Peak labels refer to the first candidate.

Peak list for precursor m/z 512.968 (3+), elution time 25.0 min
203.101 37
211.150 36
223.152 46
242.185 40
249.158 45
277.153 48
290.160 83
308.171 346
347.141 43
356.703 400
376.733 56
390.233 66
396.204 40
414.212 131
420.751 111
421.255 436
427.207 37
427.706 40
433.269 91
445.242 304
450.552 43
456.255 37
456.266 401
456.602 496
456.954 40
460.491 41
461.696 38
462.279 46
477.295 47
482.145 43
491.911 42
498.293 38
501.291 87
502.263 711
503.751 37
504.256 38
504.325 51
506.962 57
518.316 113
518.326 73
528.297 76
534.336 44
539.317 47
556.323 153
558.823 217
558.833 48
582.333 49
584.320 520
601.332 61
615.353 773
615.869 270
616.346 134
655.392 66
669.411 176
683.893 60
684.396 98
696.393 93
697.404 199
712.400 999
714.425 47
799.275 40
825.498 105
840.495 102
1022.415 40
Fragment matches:
712.400 y8
615.353 y7
502.263 y6
584.320 b5
456.602 y13+++ isotope
421.255 b4
456.266 y13+++
356.703 y8++
308.171 b3
445.242 y5
558.823 y11++
697.404 b6
669.411 a6
556.323 a5
414.212 internal HLY
518.316 b9++
420.751 y9++
825.498 b7
840.495 y9
684.396 y13++ isotope
290.160 b3-H2O
683.893 y13++
506.962 prec-H2O+++
277.153 internal LY
477.295 y10++
249.158 internal LY-CO
242.185 internal LK
Best match: GIHLYLKPLGPGSGK - 99%
Molecular formula: C72H117N19O18; Monoisotopic mass: 1535.8824 Da; Share of listed intensity explained: 77%; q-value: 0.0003; Protein: Cytochrome P450 4B1 (Cyp4b1, Q64462); Location: 497-511; Neutral mass: 1535.882 Da; Residues the ladder does not order: G1-I2, P11-K15

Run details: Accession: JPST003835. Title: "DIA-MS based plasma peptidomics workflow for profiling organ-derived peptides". The sample analysed here came from Mus musculus. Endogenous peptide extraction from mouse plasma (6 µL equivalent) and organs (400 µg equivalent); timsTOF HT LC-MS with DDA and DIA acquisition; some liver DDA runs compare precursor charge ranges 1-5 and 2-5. Digestion enzyme: none used. Note that the instrument was timsTOF HT.